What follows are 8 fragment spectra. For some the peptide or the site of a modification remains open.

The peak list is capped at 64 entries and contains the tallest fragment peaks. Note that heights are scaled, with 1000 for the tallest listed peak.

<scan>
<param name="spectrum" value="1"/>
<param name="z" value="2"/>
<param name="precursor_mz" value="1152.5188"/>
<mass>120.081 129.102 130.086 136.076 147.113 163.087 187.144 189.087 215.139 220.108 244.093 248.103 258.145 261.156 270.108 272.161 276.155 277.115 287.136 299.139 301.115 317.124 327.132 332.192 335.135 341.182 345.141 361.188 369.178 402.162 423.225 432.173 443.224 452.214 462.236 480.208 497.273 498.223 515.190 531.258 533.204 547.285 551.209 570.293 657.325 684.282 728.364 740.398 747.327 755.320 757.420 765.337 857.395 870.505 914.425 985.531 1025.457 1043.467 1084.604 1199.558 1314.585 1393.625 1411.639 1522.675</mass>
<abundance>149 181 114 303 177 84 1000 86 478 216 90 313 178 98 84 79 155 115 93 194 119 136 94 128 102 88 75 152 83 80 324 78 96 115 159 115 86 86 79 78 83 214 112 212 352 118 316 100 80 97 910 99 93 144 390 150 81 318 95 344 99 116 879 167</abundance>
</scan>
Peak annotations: 120.081 [Imm-F]; 129.102 [y_1-H2O]; 130.086 [y_1-NH3]; 147.113 [y_1]; 187.144 [a_2]; 189.087 [int(ST)]; 215.139 [b_2]; 220.108 [int(GW[+3.9949]-CO)]; 244.093 [int(DQ)]; 248.103 [int(GW[+3.9949])]; 258.145 [y_2-H2O]; 270.108 [int(PDG)]; 272.161 [b_3]; 276.155 [y_2]; 317.124 [int(GW[+3.9949]S-H2O)]; 327.132 [int(TDQ-H2O)]; 335.135 [int(GW[+3.9949]S)]; 345.141 [int(TDQ)]; 361.188 [int(LGW[+3.9949])]; 369.178 [int(PDGV)]; 423.225 [y_3]; 432.173 [int(STDQ)]; 462.236 [b_4]; 498.223 [int(PDGVE)]; 531.258 [b_5-H2O]; 570.293 [y_4]; 657.325 [y_5]; 728.364 [y_6]; 747.327 [b_7-H2O]; 765.337 [b_7]; 914.425 [y_8]; 1025.457 [y_9-H2O]; 1043.467 [y_9]; 1199.558 [y_11]; 1314.585 [y_12]; 1393.625 [y_13-H2O]; 1411.639 [y_13]; 1522.675 [y_14-NH3]
Top candidate: TLGW[+3.9949]STDQPDGVEGEASFFEK (90%)
Chemical formula: C101H146N24O38 | Backbone bonds with an ion: 15 of 20 | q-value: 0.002

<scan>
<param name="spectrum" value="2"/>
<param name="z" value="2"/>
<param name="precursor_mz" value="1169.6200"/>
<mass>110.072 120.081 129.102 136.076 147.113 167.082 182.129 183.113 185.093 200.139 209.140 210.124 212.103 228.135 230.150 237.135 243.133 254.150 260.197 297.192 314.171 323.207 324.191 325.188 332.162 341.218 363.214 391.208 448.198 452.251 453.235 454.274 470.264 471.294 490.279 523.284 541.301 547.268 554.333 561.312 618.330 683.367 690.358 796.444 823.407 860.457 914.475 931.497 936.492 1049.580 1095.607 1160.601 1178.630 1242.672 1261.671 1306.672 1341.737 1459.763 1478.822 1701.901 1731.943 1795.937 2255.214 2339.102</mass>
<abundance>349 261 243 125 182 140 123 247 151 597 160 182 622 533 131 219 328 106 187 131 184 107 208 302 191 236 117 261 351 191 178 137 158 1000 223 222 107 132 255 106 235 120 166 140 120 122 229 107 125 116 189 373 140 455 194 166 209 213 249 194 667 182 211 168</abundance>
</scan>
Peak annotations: 110.072 [Imm-H]; 120.081 [Imm-F]; 129.102 [y_1-H2O]; 147.113 [y_1]; 200.139 [a_2]; 209.140 [int(VH-CO)]; 210.124 [b_2-H2O]; 212.103 [int(PN)]; 228.135 [b_2]; 237.135 [int(VH)]; 243.133 [int(LE)]; 254.150 [int(PGV)]; 260.197 [y_2]; 314.171 [int(LEA)]; 323.207 [b_3-H2O]; 324.191 [b_3-NH3]; 325.188 [int(PNI)]; 341.218 [b_3]; 391.208 [int(PGVH)]; 452.251 [b_4-H2O]; 453.235 [b_4-NH3]; 470.264 [b_4]; 471.294 [y_4]; 490.279 [int(PGVHV)]; 523.284 [b_5-H2O]; 541.301 [b_5]; 554.333 [y_5-CH4SO]; 618.330 [y_5]; 860.457 [y_7]; 914.475 [b_9-NH3]; 931.497 [b_9]; 1095.607 [y_10-CH4SO]; 1160.601 [b_11-NH3]; 1242.672 [y_11-CH4SO]; 1306.672 [y_11]; 1341.737 [y_12-CH4SO]; 1459.763 [b_14-NH3]; 1701.901 [b_16-NH3]; 1731.943 [y_16-CH4SO]; 1795.937 [y_16]
Top candidate: QVLEAPGVHVFGELLEM[+15.9949]PNIK as its M+2 isotope (99%)
Chemical formula: C106H170N26O31S | Backbone bonds with an ion: 11 of 20 | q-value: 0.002

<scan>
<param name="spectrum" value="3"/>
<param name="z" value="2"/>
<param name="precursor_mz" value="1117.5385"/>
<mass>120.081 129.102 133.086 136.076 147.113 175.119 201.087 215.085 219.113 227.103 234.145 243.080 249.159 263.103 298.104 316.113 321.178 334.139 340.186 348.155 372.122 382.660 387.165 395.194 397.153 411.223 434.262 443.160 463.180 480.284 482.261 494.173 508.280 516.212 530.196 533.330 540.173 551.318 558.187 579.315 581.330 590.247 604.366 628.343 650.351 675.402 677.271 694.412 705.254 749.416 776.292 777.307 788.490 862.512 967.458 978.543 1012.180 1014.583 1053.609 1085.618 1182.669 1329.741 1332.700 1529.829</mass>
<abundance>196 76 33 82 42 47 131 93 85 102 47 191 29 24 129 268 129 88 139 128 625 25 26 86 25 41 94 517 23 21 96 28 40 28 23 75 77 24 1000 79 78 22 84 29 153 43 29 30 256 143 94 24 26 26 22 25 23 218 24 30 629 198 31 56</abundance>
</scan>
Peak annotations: 120.081 [Imm-F]; 129.102 [y_1-H2O]; 147.113 [y_1]; 201.087 [int(EA)]; 215.085 [a_2]; 219.113 [int(FA)]; 227.103 [int(PE)]; 234.145 [y_2]; 243.080 [b_2]; 263.103 [int(DF)]; 298.104 [int(EAD-H2O)]; 316.113 [int(EAD)]; 321.178 [y_3]; 334.139 [int(ADF)]; 340.186 [int(PEL)]; 348.155 [int(FAE)]; 372.122 [b_3]; 395.194 [int(PAPE)]; 411.223 [int(APEL)]; 434.262 [y_4]; 443.160 [b_4]; 463.180 [int(EADF)]; 482.261 [int(PELAA)]; 508.280 [int(PAPEL)]; 533.330 [y_5]; 540.173 [b_5-H2O]; 558.187 [b_5]; 579.315 [int(PAPELA)]; 581.330 [int(PELAAV)]; 604.366 [y_6]; 675.402 [y_7]; 705.254 [b_6]; 776.292 [b_7]; 788.490 [y_8]; 1014.583 [y_10]; 1085.618 [y_11]; 1182.669 [y_12]; 1329.741 [y_13]; 1529.829 [y_15]
Top candidate: C[+39.9949]VEADFAEFPAPELAAVLSSK (75%)

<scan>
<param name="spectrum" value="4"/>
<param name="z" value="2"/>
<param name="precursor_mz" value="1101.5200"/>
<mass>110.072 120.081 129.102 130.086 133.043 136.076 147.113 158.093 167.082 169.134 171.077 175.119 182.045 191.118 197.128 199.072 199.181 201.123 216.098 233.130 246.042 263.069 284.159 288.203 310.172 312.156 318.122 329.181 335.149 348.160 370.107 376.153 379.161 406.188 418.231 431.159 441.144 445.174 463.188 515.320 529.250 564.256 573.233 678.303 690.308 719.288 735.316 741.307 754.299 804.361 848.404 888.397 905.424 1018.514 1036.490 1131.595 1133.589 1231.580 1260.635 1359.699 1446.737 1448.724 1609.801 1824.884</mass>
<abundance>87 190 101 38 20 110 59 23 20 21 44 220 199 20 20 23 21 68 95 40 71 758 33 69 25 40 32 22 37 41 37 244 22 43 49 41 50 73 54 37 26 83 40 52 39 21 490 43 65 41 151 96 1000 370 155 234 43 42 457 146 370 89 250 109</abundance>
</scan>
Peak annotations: 133.043 [Imm-C(cam)]; 136.076 [Imm-Y]; 158.093 [y_1-NH3]; 175.119 [y_1]; 199.072 [b_2-CH4SO]; 201.123 [int(IS)]; 216.098 [int(SQ)]; 263.069 [b_2]; 312.156 [b_3-CH4SO]; 318.122 [y_2-NH3]; 329.181 [int(ISQ)]; 335.149 [y_2]; 348.160 [a_3]; 376.153 [b_3]; 379.161 [int(SQY)]; 406.188 [y_3]; 445.174 [b_4-H2O]; 463.188 [b_4]; 564.256 [y_5]; 573.233 [b_5-H2O]; 678.303 [y_6]; 690.308 [b_6-CH4SO]; 735.316 [y_7]; 754.299 [b_6]; 848.404 [y_8]; 888.397 [y_9-NH3]; 905.424 [y_9]; 1018.514 [y_10]; 1131.595 [y_11]; 1260.635 [y_12]; 1359.699 [y_13]; 1446.737 [y_14]; 1609.801 [y_15]; 1824.884 [y_17]
Top candidate: DM[+15.9949]ISQYSVELIGLGNGTAC[+57.0215]R as its M+2 isotope (99%)
Chemical formula: C91H150N26O33S2 | Backbone bonds with an ion: 17 of 19 | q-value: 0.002

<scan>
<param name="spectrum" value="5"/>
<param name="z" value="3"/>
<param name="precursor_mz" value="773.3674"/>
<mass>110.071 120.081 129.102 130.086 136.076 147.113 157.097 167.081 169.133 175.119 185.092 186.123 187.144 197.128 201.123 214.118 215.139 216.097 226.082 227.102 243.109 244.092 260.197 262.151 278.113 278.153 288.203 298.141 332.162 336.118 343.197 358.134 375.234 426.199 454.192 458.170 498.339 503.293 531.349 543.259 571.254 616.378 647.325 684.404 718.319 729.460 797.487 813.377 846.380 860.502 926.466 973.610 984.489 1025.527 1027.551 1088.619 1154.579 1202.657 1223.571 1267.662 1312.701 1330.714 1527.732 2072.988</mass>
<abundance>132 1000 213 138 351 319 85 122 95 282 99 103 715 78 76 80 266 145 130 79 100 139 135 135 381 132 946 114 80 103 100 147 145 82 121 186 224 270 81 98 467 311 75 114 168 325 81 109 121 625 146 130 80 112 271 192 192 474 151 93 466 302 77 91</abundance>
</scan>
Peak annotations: 110.071 [Imm-H]; 129.102 [y_1-H2O]; 130.086 [y_1-NH3]; 147.113 [y_1]; 187.144 [y_3++]; 216.097 [a_2]; 226.082 [b_2-H2O]; 244.092 [b_2]; 260.197 [y_2]; 531.349 [y_5]
Top candidate: NEEM[+15.9949]N[+0.9840]AMQHSLEQNIASILK as its M+1 isotope (15%); NEEM[+15.9949]NAMQHSLEQN[+0.9840]IASILK as its M+1 isotope (15%); NEEM[+15.9949]NAMQHSLEQ[+0.9840]NIASILK as its M+1 isotope (5%); NEEM[+15.9949]NAMQ[+0.9840]HSLEQNIASILK as its M+1 isotope (5%)

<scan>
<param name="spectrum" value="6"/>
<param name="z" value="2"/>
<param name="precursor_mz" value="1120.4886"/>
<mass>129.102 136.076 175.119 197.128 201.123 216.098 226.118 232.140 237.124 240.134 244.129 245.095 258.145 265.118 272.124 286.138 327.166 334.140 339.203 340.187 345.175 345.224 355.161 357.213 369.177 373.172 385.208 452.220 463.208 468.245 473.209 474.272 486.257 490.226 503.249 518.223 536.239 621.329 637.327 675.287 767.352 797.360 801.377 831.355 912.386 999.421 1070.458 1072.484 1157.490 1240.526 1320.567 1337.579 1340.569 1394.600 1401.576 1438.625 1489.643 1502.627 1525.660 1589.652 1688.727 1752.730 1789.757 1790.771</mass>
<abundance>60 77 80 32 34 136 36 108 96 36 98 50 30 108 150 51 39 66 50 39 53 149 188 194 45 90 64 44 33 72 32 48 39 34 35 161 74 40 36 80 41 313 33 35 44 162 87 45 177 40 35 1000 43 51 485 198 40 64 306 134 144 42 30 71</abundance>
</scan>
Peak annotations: 136.076 [Imm-Y]; 175.119 [y_1]; 201.123 [a_2]; 232.140 [y_2]; 258.145 [a_3]; 272.124 [int(N[+0.9840]GV)]; 286.138 [b_3]; 345.224 [y_3]; 357.213 [a_4]; 373.172 [int(N[+0.9840]GVT)]; 385.208 [b_4]; 468.245 [b_5-H2O]; 474.272 [y_4]; 486.257 [b_5]; 637.327 [y_5]; 797.360 [y_6]; 912.386 [y_7]; 999.421 [y_8]; 1070.458 [y_9]; 1157.490 [y_10]; 1240.526 [y_11-CH4SO]; 1337.579 [y_12-CH4SO]; 1401.576 [y_12]; 1438.625 [y_13-CH4SO]; 1502.627 [y_13]; 1525.660 [y_14-CH4SO]; 1589.652 [y_14]; 1688.727 [y_15-CH4SO]; 1752.730 [y_15]; 1789.757 [y_16-CH4SO]; 1790.771 [y_16-CH4SO iso1]
Top candidate: LN[+0.9840]GVTYSTPM[+15.9949]SASDC[+57.0215]YELGR as its M+2 isotope (90%)
Chemical formula: C93H144N24O36S2 | Backbone bonds with an ion: 16 of 19

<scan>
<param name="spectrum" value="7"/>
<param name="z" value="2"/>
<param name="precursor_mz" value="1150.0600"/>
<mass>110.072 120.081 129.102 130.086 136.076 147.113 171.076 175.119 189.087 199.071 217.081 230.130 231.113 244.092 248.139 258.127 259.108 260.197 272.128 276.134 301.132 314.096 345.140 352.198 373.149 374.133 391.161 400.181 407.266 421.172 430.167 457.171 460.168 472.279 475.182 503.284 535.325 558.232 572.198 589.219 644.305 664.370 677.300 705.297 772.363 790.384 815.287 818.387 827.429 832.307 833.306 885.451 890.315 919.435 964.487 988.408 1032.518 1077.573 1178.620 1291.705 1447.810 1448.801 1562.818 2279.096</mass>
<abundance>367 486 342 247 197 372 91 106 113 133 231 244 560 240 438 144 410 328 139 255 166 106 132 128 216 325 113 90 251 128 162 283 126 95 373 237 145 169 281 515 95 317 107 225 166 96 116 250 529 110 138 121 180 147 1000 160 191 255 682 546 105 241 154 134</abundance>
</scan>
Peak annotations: 110.072 [Imm-H]; 120.081 [Imm-F]; 129.102 [y_1-H2O]; 130.086 [y_1-NH3]; 136.076 [Imm-Y]; 147.113 [y_1]; 189.087 [int(DT-CO)]; 199.071 [int(DT-H2O)]; 217.081 [int(DT)]; 244.092 [int(DQ)]; 248.139 [a_2]; 258.127 [b_2-H2O]; 259.108 [b_2-NH3]; 260.197 [y_2]; 276.134 [b_2]; 301.132 [int(HY)]; 345.140 [int(TDQ)]; 352.198 [int(TIH)]; 373.149 [b_3-H2O]; 374.133 [b_3-NH3]; 391.161 [b_3]; 400.181 [int(QDGV)]; 407.266 [y_3]; 421.172 [int(YEQ)]; 460.168 [int(DTDQ)]; 475.182 [b_4-NH3]; 535.325 [y_4]; 558.232 [int(HYEQ)]; 664.370 [y_5]; 827.429 [y_6]; 832.307 [b_7-H2O]; 833.306 [b_7-H2O iso1]; 890.315 [b_8-NH3]; 964.487 [y_7]; 988.408 [b_9-H2O]; 1077.573 [y_8]; 1178.620 [y_9]; 1291.705 [y_10]; 1562.818 [y_13]
Top candidate: QFDTDQDGVITIHYEQFLK as its M+2 isotope (99%)
Chemical formula: C104H153N25O34 | Backbone bonds with an ion: 13 of 18 | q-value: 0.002

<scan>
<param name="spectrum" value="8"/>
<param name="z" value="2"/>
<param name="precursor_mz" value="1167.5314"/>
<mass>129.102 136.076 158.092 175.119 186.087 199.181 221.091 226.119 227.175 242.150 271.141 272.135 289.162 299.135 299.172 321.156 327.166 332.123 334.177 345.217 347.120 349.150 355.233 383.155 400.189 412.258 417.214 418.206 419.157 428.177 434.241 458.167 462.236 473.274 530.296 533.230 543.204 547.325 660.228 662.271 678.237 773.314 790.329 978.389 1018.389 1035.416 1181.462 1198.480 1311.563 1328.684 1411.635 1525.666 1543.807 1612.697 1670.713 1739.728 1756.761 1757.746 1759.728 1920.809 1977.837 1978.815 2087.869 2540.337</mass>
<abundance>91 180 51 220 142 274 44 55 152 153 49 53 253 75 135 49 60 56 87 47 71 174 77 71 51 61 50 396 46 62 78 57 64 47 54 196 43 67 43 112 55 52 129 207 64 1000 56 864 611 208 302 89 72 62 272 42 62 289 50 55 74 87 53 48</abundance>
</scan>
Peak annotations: 136.076 [Imm-Y]; 158.092 [y_1-NH3]; 175.119 [y_1]; 186.087 [int(QG)]; 199.181 [a_2]; 221.091 [int(GY)]; 227.175 [b_2]; 242.150 [int(LQ)]; 272.135 [y_2-NH3]; 289.162 [y_2]; 299.172 [int(LQG)]; 334.177 [int(LYG)]; 347.120 [int(SGSD)]; 349.150 [int(QGY)]; 355.233 [b_3]; 400.189 [y_3-H2O]; 412.258 [b_4]; 418.206 [y_3]; 462.236 [int(LQGY)]; 533.230 [y_4]; 662.271 [y_5]; 773.314 [y_6-NH3]; 790.329 [y_6]; 978.389 [y_8]; 1018.389 [y_9-NH3]; 1035.416 [y_9]; 1181.462 [y_10-NH3]; 1198.480 [y_10]; 1311.563 [y_11]; 1525.666 [y_13]; 1612.697 [y_14]; 1739.728 [y_16-NH3]; 1756.761 [y_16]; 2087.869 [y_19-NH3]
Top candidate: ILQGYSGSDVLYGGMQEDENR as its M+3 isotope (99%)
Chemical formula: C98H151N27O37S | Backbone bonds with an ion: 16 of 20 | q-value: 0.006

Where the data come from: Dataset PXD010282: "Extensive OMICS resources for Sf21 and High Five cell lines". Species listed for the study: Spodoptera frugiperda and Trichoplusia ni. The peptides come from proteins digested with trypsin. The software merged each recognised isotope cluster into one peak at charge 1.